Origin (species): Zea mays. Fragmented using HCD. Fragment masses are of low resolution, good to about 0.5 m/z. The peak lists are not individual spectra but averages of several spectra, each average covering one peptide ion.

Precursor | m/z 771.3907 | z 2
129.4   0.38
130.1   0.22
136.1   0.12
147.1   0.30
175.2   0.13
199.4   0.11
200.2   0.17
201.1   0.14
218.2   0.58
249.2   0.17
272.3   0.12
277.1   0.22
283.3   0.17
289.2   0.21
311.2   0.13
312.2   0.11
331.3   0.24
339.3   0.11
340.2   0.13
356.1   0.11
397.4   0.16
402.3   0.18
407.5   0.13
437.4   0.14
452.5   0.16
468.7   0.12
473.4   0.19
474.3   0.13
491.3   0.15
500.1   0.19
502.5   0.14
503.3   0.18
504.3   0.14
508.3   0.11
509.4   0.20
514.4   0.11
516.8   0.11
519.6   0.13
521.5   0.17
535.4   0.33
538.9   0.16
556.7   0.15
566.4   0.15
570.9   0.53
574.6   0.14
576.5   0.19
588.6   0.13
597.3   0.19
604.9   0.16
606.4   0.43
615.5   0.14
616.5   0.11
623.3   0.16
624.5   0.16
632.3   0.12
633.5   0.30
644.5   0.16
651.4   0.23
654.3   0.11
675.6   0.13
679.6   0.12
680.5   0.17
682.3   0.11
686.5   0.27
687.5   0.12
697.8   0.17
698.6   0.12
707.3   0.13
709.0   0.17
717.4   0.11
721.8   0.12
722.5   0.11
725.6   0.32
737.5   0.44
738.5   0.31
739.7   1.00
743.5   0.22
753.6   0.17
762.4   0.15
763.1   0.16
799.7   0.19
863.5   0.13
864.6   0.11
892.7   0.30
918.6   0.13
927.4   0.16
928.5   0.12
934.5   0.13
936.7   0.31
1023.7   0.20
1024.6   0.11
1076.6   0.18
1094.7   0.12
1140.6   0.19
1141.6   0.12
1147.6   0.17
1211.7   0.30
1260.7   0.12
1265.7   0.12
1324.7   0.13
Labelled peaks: 147.1: y1; 218.2: y2; 331.3: y3; 402.3: y4; 473.4: y5; 615.5: y7; 686.5: y8; 799.7: y9; 936.7: y10; 1023.7: y11; 1094.7: y12; 576.5: y13 2+; 604.9: y14 2+; 1265.7: y15; 633.5: y15 2+; 277.1: b2; 927.4: b10; 535.4: b12 2+; 1140.6: b13; 570.9: b13 2+; 1211.7: b14; 1324.7: b15; 130.1: y1-NH3; 200.2: y2-H2O; 249.2: a2; 491.3: a6; 606.4: b7 or b14 2+; 762.4: parent-H2O 2+; 687.5: y8 isotope; 928.5: b10 isotope; 1024.6: y11 isotope; 1141.6: b13 isotope
Candidates:
- M(ox)EGGGASHLAAAAAIAK | high
Chemical formula: C64H108N20O22S; Theoretical neutral mass: 1540.7668 Da; Share of listed intensity explained: 38%; Backbone bonds with an ion: 14 of 16